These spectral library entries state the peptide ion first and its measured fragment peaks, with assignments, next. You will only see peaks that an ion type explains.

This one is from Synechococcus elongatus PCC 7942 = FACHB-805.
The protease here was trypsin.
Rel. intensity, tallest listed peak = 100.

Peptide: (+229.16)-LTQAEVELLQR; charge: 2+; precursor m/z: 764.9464
```text
- 1186.644=29 = y10
- 1113.635=12 = b8
- 1000.551=37 = b7
- 871.509=12 = b6
- 772.440=30 = b5
- 757.457=12 = y6
- 643.397=11 = b4
- 572.361=11 = b3
- 529.346=18 = y4
- 444.302=10 = b2
- 343.254=22 = b1
- 315.259=22 = a1
- 286.151=10 = y2-NH3
- 230.170=100 = cleaved tag
- 175.119=69 = y1
- 158.093=14 = y1-NH3
```
Probability: 99%

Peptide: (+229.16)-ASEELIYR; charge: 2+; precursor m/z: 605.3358
```text
- 909.468=6 = y7
- 872.495=7 = b6
- 759.408=21 = b5
- 693.394=5 = y5
- 646.325=23 = b4
- 517.282=7 = b3
- 321.155=9 = y2-NH3
- 301.207=5 = b1
- 273.212=5 = a1
- 230.170=100 = cleaved tag
- 175.119=34 = y1
- 158.092=8 = y1-NH3
- 136.076=15 = Imm-Y
```
Probability: 99%

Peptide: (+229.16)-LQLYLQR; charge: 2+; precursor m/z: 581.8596
```text
- 860.545=11 = b5
- 820.469=11 = y6
- 747.460=36 = b4
- 584.397=35 = b3
- 471.313=34 = b2
- 343.254=17 = b1
- 315.260=10 = a1
- 286.150=10 = y2-NH3
- 230.170=100 = cleaved tag
- 175.119=52 = y1
- 158.093=11 = y1-NH3
- 136.076=37 = Imm-Y
- 112.087=13 = Imm-R-NH3
```
Probability: 99%

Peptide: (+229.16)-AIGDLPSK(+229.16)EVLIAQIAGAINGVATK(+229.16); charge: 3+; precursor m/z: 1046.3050
```text
- 947.574=43 = b14^2
- 883.546=45 = b13^2
- 848.027=45 = b12^2
- 791.484=77 = b11^2
- 734.942=47 = b10^2
- 704.450=56 = y5
- 699.423=17 = b5
- 685.408=33 = b9^2
- 586.340=57 = b4
- 548.362=36 = y3
- 477.324=52 = y2
- 414.292=13 = b2
- 376.276=54 = y1
- 301.207=26 = b1
- 230.170=100 = cleaved tag
```
Probability: 99%

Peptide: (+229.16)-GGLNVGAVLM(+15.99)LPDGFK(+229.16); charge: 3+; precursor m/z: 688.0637
```text
- 1010.620=15 = b9
- 897.536=50 = b8
- 798.467=100 = b7
- 792.445=80 = y5
- 770.473=16 = a7
- 727.430=42 = b6
- 695.396=21 = y4
- 670.409=15 = b5
- 580.366=55 = y3
- 571.340=45 = b4
- 523.344=10 = y2
- 376.276=45 = y1
- 261.127=12 = internal-LM(+15.99)
- 230.170=94 = cleaved tag
- 213.087=9 = internal-PD
- 120.081=43 = Imm-F
```
Probability: 99%